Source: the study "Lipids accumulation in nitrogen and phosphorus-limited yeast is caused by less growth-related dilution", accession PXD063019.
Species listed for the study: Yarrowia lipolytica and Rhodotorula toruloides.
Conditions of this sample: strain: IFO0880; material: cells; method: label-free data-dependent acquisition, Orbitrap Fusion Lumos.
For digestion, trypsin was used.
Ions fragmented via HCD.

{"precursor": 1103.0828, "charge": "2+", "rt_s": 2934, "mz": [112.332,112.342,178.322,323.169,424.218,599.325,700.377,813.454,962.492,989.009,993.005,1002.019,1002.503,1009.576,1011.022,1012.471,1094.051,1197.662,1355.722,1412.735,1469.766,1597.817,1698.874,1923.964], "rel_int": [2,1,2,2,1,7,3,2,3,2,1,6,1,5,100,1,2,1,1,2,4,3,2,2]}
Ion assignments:
323.169: internal PPQ
424.218: internal PPQT
599.325: y5
700.377: y6
813.454: y7
962.492: y20²⁺
1002.019: y21-H2O²⁺
1002.503: y21-NH3²⁺
1009.576: y9
1011.022: y21²⁺
1197.662: y11
1355.722: y13
1412.735: y14
1469.766: y15
1597.817: y17
1698.874: y18
1923.964: y20
Ranking:
- ALPPQTGAGGGTSTPVLTPAQQR - confident, 99%
Modified residues: none; Formula: C94H157N29O32; Mass error: -1.8 ppm; Cleavages seen: 12 of 22; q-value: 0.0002; Protein: Threonine dehydratase (FGENESH: predicted gene_2.4, A0A0K3C5L0); Organism: Rhodotorula toruloides; Observed mass: 2204.151 Da; Residues whose order the peaks leave open: A1-L2, P4-Q5, G7-A8, G11-T12, S13-T14, P15-V16, P19-R23